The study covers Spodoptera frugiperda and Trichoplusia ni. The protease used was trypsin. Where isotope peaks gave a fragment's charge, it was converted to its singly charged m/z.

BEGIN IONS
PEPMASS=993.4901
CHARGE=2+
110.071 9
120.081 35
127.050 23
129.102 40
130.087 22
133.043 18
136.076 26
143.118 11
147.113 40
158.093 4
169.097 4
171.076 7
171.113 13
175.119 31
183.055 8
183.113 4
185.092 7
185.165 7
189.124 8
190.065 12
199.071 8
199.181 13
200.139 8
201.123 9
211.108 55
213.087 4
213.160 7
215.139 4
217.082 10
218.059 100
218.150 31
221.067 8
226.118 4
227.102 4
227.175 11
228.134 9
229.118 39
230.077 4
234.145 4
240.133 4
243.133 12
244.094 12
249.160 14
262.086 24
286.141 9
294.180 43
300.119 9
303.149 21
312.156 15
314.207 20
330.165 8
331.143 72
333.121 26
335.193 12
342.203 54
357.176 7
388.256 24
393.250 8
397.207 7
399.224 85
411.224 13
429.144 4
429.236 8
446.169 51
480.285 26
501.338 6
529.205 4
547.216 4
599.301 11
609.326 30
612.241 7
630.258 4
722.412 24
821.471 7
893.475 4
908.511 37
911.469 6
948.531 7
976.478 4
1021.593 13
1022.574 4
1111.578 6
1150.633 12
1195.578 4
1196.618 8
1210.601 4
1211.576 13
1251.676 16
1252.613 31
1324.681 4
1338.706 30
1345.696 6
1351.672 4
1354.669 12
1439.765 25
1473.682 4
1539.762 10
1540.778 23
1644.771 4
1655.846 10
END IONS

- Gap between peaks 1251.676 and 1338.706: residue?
  Spacing 87.030 -> serine (S), residue mass 87.032.

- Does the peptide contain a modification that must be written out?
  Yes, this peptide has carbamidomethylation on C1.

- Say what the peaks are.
  147.113: y1 +K, 294.180: y2 +F, 393.250: y3 +V, 480.285: y4 +S, 609.326: y5 +E, 722.412: y6 +I, 821.471: y7 +V, 908.511: y8 +S, 1021.593: y9 +I, 1150.633: y10 +E, 1251.676: y11 +T, 1338.706: y12 +S, 1439.765: y13 +T, 1655.846: y15 +DT, 218.059: b2 +C(+57.02)G, 331.143: b3 +L, 446.169: b4 +D, 547.216: b5 +T, 129.102: y1-H2O, 130.087: y1-NH3, 529.205: b5-H2O, 630.258: b6-H2O, 133.043: a1, 190.065: a2, 303.149: a3, 143.118: int. GL-CO, 171.113: int. GL, 183.113: int. IS-H2O, 185.165: int. VI-CO, 199.071: int. DT-H2O, 201.123: int. IS, 213.160: int. VI, 215.139: int. EI-CO, 217.082: int. DT, 229.118: int. LD, 243.133: int. EI, 286.141: int. GLD, 312.156: int. LDT-H2O, 330.165: int. LDT, 342.203: int. VIE, 429.236: int. EISV, 120.081: imm F

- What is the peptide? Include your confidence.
  C(+57.02)GLDTTSTEISVIESVFK
Posterior probability: 99%